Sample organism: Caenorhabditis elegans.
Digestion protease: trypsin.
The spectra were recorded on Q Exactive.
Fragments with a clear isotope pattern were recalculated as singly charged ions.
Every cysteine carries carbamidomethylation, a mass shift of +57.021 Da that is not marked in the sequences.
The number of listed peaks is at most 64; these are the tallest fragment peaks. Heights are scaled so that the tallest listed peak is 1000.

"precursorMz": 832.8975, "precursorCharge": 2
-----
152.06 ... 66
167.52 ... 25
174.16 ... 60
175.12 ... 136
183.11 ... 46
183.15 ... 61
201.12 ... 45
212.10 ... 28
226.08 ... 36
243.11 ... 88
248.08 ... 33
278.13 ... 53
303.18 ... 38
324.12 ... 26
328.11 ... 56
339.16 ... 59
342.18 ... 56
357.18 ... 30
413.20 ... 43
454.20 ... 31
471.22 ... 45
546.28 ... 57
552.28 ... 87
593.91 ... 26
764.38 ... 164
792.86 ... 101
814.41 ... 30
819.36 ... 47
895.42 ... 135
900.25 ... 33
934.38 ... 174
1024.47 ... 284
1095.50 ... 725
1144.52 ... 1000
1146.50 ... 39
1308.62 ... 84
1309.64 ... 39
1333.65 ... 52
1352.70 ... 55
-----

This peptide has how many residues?
Number of residues: 14.

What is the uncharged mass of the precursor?
1663.780 Da = 2 × (m/z − 1.00728).

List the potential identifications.
EVQNVAEMAFGWQR
Estimated confidence: near certain
Next best: n/a

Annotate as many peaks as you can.
175.12 y1 | 201.12 a2 | 243.11 internal-QN | 303.18 y2 | 339.16 b3-H2O | 342.18 internal-VQN | 357.18 b3 | 454.20 b4-NH3 | 471.22 b4 | 546.28 y4 | 552.28 b5-H2O | 764.38 y6 | 895.42 y7 | 1024.47 y8 | 1095.50 y9 | 1308.62 y11

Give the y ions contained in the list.
y1, y2, y4, y6, y7, y8, y9 and y11.

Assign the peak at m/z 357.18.
Peak m/z 357.18 -> b3: the first 3 residues (EVQ), charge 1+.

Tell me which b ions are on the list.
b3 and b4.

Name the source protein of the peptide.
WD_REPEATS_REGION domain-containing protein (CELE_Y45F10D.7, O62477), residues 369 to 382.